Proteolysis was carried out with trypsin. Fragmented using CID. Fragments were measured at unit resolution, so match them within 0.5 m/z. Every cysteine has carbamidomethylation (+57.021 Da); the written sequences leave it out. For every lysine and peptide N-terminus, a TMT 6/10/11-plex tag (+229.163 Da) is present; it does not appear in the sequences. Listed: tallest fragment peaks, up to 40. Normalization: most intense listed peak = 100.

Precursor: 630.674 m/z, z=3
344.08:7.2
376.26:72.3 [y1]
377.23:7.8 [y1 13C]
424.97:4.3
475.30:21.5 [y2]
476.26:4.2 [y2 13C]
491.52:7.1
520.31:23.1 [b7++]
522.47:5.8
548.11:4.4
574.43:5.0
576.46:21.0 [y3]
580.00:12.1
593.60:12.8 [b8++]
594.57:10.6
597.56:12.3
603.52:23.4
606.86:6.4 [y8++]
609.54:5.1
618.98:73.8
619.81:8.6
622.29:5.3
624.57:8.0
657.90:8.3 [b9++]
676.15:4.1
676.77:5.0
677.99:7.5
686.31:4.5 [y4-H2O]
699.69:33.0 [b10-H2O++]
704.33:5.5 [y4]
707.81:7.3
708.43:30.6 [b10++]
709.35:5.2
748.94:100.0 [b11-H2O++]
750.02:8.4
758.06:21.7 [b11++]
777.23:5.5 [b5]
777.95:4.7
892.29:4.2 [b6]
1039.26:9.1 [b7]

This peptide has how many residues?
It has 12 residues.

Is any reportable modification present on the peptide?
Yes. What should be reported: oxidation on M7.

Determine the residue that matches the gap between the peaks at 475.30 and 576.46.
Taking the difference yields 101.16, in agreement with threonine (T), residue mass 101.05.

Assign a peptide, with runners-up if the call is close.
{"YEGVVDM(ox)FQTVK": 0.99}

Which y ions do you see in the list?
y1, y2, y3, y4 and y8.

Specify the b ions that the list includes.
b5, b6, b7, b8, b9, b10 and b11.

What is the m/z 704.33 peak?
The identity of the m/z 704.33 peak is y4: the last 4 residues (QTVK), charge 1+.